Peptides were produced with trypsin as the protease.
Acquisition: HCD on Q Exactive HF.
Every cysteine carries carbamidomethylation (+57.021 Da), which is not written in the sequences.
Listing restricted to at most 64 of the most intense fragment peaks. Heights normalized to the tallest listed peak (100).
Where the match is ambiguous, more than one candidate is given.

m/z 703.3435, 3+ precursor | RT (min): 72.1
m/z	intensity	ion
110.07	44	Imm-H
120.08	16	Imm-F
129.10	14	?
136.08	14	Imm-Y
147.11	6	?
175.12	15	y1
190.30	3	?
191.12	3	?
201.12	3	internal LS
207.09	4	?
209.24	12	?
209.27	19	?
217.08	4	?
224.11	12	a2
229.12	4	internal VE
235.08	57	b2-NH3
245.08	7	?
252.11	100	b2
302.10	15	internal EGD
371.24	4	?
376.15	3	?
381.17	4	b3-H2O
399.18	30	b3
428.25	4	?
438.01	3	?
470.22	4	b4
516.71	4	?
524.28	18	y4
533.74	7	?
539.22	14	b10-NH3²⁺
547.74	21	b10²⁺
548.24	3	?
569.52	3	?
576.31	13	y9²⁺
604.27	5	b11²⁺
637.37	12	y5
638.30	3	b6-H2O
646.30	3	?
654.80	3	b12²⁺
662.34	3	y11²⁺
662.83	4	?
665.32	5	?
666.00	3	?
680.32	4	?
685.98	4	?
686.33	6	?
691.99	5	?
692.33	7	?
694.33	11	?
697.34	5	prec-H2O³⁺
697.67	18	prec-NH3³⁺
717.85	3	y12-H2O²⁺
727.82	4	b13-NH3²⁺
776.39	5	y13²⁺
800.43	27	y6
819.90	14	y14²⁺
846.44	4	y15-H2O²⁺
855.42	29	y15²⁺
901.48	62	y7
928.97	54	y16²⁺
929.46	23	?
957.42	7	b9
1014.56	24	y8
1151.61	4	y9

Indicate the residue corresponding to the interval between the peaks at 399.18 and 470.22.
The gap comes to 71.04. The residue that fits is alanine (A), residue mass 71.04.

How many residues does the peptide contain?
18 amino acid residues.

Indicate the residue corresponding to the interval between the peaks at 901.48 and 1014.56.
Delta = 113.08; match: leucine or isoleucine (L/I) (residue mass 113.08).

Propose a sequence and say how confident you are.
  NHFASVEGDHLTYLSVYR [99%]

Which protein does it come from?
Pre-mRNA-splicing factor ATP-dependent RNA helicase DEAH10 (RID1, F4IE66), residues 551 to 568; it is shared, with other genes numbering 1.

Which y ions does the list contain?
y1, y4, y5, y6, y7, y8, y9, y11, y13, y14, y15 and y16.